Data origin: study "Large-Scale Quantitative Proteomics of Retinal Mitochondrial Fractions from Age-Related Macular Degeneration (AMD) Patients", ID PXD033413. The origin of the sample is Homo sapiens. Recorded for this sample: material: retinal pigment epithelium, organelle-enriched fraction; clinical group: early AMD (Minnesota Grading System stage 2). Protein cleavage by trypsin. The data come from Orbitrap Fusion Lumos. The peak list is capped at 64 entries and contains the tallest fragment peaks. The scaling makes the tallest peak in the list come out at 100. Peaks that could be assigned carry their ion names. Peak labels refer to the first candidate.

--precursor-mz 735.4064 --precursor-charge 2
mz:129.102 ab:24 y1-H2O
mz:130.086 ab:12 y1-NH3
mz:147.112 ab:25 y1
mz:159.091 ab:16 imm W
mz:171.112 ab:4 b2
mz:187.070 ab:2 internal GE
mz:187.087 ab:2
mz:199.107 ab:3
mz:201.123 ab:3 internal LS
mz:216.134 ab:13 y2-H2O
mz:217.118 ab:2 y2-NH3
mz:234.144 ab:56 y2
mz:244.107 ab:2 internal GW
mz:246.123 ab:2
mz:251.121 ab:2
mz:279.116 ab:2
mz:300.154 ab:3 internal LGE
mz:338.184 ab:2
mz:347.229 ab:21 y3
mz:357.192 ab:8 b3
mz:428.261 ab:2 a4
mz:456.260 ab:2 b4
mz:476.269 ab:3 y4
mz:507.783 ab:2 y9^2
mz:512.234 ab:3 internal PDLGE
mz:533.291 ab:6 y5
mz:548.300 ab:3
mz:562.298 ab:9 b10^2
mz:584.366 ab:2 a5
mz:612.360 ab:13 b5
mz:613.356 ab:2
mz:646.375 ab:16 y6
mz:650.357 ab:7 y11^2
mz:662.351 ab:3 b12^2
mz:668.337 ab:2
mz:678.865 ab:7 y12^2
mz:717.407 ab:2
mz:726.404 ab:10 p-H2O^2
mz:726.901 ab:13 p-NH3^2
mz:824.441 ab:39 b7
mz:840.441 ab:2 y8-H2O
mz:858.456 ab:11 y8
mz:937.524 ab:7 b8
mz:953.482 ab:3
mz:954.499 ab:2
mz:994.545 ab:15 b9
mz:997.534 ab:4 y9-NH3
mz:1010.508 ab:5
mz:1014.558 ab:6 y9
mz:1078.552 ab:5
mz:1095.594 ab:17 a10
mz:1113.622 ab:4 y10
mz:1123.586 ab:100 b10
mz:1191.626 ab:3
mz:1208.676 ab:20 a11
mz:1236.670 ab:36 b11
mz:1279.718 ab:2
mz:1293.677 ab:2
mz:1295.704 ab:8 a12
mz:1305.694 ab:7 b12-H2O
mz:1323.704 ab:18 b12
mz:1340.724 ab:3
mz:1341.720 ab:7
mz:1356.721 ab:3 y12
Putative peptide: LGWVRPDLGELSK
Est. probability: 99%
Runners-up: none in contention
Calculated monoisotopic mass: 1468.8038 Da | Mass error: -3.8 ppm | Matched intensity: 92% | Source protein: NADH dehydrogenase [ubiquinone] 1 alpha subcomplex subunit 8 (NDUFA8, P51970) | Protein positions: 115-127 | Species: Homo sapiens | Measured neutral mass: 1468.798 Da